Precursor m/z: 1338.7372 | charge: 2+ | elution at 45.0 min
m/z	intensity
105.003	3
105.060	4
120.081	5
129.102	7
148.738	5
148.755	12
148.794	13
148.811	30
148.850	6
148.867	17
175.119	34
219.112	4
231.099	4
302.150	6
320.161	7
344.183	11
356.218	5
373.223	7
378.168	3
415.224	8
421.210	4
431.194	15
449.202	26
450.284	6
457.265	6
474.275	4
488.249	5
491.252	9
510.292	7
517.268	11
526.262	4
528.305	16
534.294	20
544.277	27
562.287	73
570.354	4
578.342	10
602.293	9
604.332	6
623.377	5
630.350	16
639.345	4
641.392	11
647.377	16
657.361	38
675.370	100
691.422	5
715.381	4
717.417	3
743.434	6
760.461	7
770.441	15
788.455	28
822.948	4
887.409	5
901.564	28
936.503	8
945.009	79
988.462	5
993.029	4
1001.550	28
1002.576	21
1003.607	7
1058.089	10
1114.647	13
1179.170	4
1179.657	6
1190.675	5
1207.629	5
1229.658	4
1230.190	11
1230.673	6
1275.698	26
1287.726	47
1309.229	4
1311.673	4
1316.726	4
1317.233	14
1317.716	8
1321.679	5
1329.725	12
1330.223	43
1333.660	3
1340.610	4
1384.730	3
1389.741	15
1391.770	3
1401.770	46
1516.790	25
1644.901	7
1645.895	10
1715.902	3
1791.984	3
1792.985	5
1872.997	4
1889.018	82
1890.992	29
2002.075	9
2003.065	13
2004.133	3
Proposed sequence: AFTELLLPFKDNPGMTPLLQFKR
Probability: 99%
Also possible: -
Mods: none; Calculated monoisotopic mass: 2675.4509 Da; Share of listed intensity explained: 73%; Backbone bonds with an ion: 16 of 22; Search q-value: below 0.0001; Protein: TPR repeat-containing protein (Amuc_0316, B2UMV2); Residues: 137-159; Taxon: Akkermansia muciniphila; Residues the ladder does not order: A1-F2, P8-F9, G14-T16, P17-L18, F21-K22
Peak assignments:
120.081  Imm-F
175.119  y1
219.112  b2
231.099  internal-TE
302.150  b3-18
320.161  b3
344.183  internal-TEL
356.218  internal-ELL
373.223  internal-PFK
378.168  internal-FTE
421.210  a4
431.194  b4-18
449.202  b4
450.284  y3
457.265  internal-TELL
488.249  internal-PFKD
491.252  internal-FTEL
534.294  a5
544.277  b5-18
562.287  b5
578.342  y4
602.293  internal-PFKDN
647.377  a6
657.361  b6-18
675.370  b6
691.422  y5
760.461  a7
770.441  b7-18
788.455  b7
822.948  y14(2+)
901.564  y7
936.503  y16-17(2+)
945.009  y16(2+)
993.029  y17-17(2+)
1001.550  y17(2+)
1058.089  y18(2+)
1114.647  y19(2+)
1190.675  y10
1275.698  b11
1287.726  y11
1329.725  p-18(2+)
1330.223  p-17(2+)
1384.730  y12-17
1389.741  b12
1401.770  y12
1516.790  y13
1644.901  y14
1645.895  y14 isotope
1889.018  y16
2002.075  y17
2003.065  y17 isotope

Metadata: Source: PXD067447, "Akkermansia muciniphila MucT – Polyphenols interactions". Source species: Akkermansia muciniphila ATCC BAA-835. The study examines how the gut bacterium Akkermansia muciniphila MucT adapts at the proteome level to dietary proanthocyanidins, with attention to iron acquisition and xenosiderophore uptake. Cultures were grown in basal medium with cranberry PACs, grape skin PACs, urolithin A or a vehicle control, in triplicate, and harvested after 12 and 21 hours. Sample conditions: strain: MucT (ATCC BAA-835); material: cells; medium: basal medium; treatment: vehicle control; time: 21 h. Digestion: trypsin. Fragment spectra were generated by HCD and measured on Orbitrap Exploris 480.